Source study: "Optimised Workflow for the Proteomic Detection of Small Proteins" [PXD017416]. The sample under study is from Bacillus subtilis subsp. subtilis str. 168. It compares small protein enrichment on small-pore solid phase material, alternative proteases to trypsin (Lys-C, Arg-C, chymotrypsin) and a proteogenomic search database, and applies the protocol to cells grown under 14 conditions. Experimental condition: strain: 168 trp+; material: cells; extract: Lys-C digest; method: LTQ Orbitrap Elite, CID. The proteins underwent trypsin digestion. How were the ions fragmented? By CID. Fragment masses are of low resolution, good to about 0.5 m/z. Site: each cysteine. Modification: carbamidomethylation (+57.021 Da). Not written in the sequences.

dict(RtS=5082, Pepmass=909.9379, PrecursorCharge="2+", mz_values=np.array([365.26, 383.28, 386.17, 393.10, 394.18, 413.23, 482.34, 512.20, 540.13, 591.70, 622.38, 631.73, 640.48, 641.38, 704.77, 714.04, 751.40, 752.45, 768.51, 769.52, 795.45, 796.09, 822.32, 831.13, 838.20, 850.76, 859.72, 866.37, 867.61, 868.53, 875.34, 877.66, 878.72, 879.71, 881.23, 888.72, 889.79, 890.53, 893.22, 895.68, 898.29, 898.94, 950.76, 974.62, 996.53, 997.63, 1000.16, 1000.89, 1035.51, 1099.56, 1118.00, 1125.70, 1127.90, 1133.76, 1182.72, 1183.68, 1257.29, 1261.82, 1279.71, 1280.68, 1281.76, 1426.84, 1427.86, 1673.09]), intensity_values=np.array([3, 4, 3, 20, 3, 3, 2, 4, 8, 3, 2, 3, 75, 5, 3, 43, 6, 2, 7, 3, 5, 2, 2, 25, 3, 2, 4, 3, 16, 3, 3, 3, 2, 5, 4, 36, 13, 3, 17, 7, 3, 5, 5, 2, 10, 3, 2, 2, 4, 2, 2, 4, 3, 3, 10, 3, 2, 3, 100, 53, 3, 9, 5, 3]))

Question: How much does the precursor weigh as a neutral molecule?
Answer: Computed: 1817.861 Da. Method: (m/z − 1.00728) × 2.

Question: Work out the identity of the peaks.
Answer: 383.28 -> y3 | 482.34 -> y4 | 640.48 -> y6 | 768.51 -> y7 | 867.61 -> y8 | 996.53 -> y9 | 1125.70 -> y10 | 1182.72 -> y11 | 1279.71 -> y12 | 1426.84 -> y13 | 714.04 -> y13++ | 831.13 -> y15++ | 393.10 -> b3 | 540.13 -> b4 | 622.38 -> y6-H2O | 751.40 -> y7-NH3 | 512.20 -> a4 | 394.18 -> b3 isotope | 641.38 -> y6 isotope | 752.45 -> y7-NH3 isotope | 769.52 -> y7 isotope | 868.53 -> y8 isotope | 997.63 -> y9 isotope | 1183.68 -> y11 isotope | 1280.68 -> y12 isotope | 1427.86 -> y13 isotope

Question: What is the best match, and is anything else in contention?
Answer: [+43.0058]-DAYFPGEEVQGTVHVK
Confidence: high, 90%
Close rivals: none

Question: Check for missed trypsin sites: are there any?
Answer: None were missed.

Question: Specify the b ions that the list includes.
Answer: b3 and b4.

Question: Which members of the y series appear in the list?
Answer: y3, y4, y6, y7, y8, y9, y10, y11, y12, y13 and y15.

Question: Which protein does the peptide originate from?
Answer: Sporulation-control protein spo0M (spo0M, P71088), residues 25 to 40.